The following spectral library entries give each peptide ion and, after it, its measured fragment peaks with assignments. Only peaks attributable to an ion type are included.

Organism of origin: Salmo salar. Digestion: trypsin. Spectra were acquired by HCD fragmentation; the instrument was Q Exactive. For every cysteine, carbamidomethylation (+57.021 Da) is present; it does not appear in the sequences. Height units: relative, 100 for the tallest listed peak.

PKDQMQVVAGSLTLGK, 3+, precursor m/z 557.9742
| 101.071 | 25 | [immonium Q],
| 104.053 | 63 | [immonium M],
| 129.102 | 72 | [y1-H2O],
| 130.086 | 50 | [y1-NH3],
| 147.113 | 100 | [y1],
| 204.134 | 27 | [y2],
| 226.155 | 8 | [b2],
| 317.218 | 92 | [y3],
| 341.181 | 14 | [b3],
| 356.160 | 9 | [b6-NH3^2+],
| 405.693 | 8 | [b7-NH3^2+],
| 418.265 | 22 | [y4],
| 469.239 | 9 | [b4],
| 600.274 | 7 | [b5],
| 618.381 | 10 | [y6],
| 675.400 | 49 | [y7],
| 728.332 | 15 | [b6],
| 746.437 | 63 | [y8],
| 827.403 | 25 | [b7],
| 845.511 | 27 | [y9],
| 944.570 | 8 | [y10]
Assignment confidence: 99%

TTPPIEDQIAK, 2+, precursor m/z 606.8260
| 129.102 | 38 | [y1-H2O],
| 130.086 | 31 | [y1-NH3],
| 147.112 | 31 | [y1],
| 175.107 | 10 | [a2],
| 185.092 | 4 | [b2-H2O],
| 200.139 | 3 | [y2-H2O],
| 201.123 | 30 | [y2-NH3],
| 203.102 | 6 | [b2],
| 218.149 | 11 | [y2],
| 308.195 | 4 | [internal PPI],
| 340.184 | 3 | [internal PIE],
| 457.251 | 28 | [y8^2+],
| 505.777 | 100 | [y9^2+],
| 552.262 | 7 | [internal PPIED],
| 574.319 | 8 | [y5],
| 703.352 | 7 | [y6],
| 816.439 | 8 | [y7],
| 913.486 | 17 | [y8],
| 1010.537 | 8 | [y9]
Assignment confidence: 99%

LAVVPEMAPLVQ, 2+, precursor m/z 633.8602
| 101.071 | 11 | [immonium Q],
| 102.055 | 8 | [immonium E],
| 104.053 | 12 | [immonium M],
| 129.066 | 4 | [y1-H2O],
| 130.050 | 56 | [y1-NH3],
| 147.076 | 100 | [y1],
| 157.134 | 11 | [a2],
| 185.129 | 40 | [b2],
| 229.119 | 9 | [y2-NH3],
| 246.145 | 29 | [y2],
| 282.181 | 5 | [internal APL],
| 284.197 | 50 | [b3],
| 310.213 | 13 | [internal PLV],
| 355.271 | 4 | [a4],
| 358.143 | 16 | [internal PEM],
| 383.265 | 5 | [b4],
| 429.179 | 23 | [internal PEMA],
| 456.282 | 24 | [y4],
| 527.316 | 6 | [y5],
| 639.313 | 8 | [internal PEMAPL],
| 641.334 | 5 | [y6-NH3],
| 811.432 | 7 | [b8]
Assignment confidence: 99%

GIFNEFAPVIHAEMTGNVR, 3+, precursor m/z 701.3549
| 102.056 | 4 | [immonium E],
| 110.072 | 10 | [immonium H],
| 120.081 | 100 | [immonium F],
| 143.118 | 38 | [a2],
| 169.134 | 11 | [internal PV-CO],
| 171.113 | 11 | [b2],
| 175.119 | 7 | [y1],
| 197.128 | 16 | [internal PV],
| 209.103 | 5 | [internal HA],
| 216.099 | 3 | [internal NE-CO],
| 234.126 | 4 | [internal FN-CO],
| 244.093 | 12 | [internal NE],
| 251.149 | 3 | [internal IH],
| 262.119 | 17 | [internal FN],
| 268.165 | 7 | [internal APV],
| 310.211 | 5 | [internal PVI],
| 316.165 | 4 | [internal FAP],
| 318.183 | 4 | [b3],
| 391.162 | 12 | [internal FNE],
| 445.255 | 3 | [y4],
| 507.743 | 18 | [y9^2+],
| 546.301 | 6 | [y5],
| 564.282 | 4 | [y10^2+],
| 662.345 | 41 | [y12^2+],
| 677.337 | 7 | [y6],
| 697.867 | 14 | [y13^2+],
| 771.395 | 9 | [y14^2+],
| 806.377 | 10 | [y7],
| 877.423 | 24 | [y8],
| 892.938 | 5 | [y16^2+],
| 1014.469 | 23 | [y9],
| 1127.564 | 7 | [y10],
| 1226.627 | 5 | [y11],
| 1323.671 | 11 | [y12]
Assignment confidence: 99%

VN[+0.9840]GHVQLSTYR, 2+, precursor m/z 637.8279
| 110.072 | 73 | [immonium H],
| 112.087 | 5 | [immonium R-NH3],
| 136.076 | 19 | [immonium Y],
| 158.093 | 6 | [y1-NH3],
| 167.093 | 32 | [internal GH-CO],
| 175.119 | 32 | [y1],
| 187.108 | 6 | [a2],
| 195.088 | 51 | [internal GH],
| 201.122 | 6 | [internal LS],
| 209.140 | 7 | [internal HV-CO],
| 237.134 | 11 | [internal HV],
| 294.156 | 15 | [internal GHV],
| 310.114 | 22 | [internal N[+0.9840]GH],
| 321.159 | 10 | [y2-NH3],
| 338.184 | 6 | [y2],
| 381.189 | 51 | [a4],
| 391.168 | 8 | [b4-H2O],
| 409.182 | 64 | [b4],
| 439.230 | 8 | [y3],
| 480.257 | 16 | [a5],
| 502.266 | 25 | [y8^2+],
| 508.249 | 18 | [b5],
| 526.263 | 32 | [y4],
| 530.778 | 21 | [y9^2+],
| 588.296 | 14 | [y10^2+],
| 629.315 | 6 | [prec-NH3^2+],
| 749.391 | 9 | [b7],
| 750.381 | 22 | [y6-NH3],
| 767.405 | 100 | [y6],
| 866.472 | 91 | [y7]
Assignment confidence: 99%